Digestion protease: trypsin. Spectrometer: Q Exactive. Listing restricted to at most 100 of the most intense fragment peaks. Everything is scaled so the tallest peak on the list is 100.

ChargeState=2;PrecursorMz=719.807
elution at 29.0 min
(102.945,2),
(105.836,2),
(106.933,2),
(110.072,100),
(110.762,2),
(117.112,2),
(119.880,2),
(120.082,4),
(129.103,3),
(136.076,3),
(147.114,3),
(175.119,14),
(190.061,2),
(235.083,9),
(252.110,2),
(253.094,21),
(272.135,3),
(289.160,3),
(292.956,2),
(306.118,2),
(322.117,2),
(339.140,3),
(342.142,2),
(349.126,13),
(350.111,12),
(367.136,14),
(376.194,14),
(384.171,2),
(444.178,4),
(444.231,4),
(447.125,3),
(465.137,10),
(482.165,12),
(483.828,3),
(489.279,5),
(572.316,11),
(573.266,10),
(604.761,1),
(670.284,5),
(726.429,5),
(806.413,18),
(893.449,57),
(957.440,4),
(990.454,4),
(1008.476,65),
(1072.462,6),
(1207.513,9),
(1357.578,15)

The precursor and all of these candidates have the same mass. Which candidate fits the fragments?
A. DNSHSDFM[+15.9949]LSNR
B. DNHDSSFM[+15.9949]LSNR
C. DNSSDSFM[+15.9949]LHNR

B, that is, DNHDSSFM[+15.9949]LSNR. b and y ions matched: 4 for A, 8 for B and 2 for C.

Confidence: almost certain
Peaks accounted for: 110.07 immonium H; 120.08 immonium F; 175.12 y1; 252.11 internal-NH; 253.09 internal-HD; 272.14 y2-17; 289.16 y2; 339.14 a3; 349.13 b3-18; 350.11 b3-17; 367.14 b3; 376.19 y3; 465.14 b4-17; 482.17 b4; 489.28 y4; 572.32 y5-64; 806.41 y7-64; 893.45 y8-64; 957.44 y8; 1008.48 y9-64; 1072.46 y9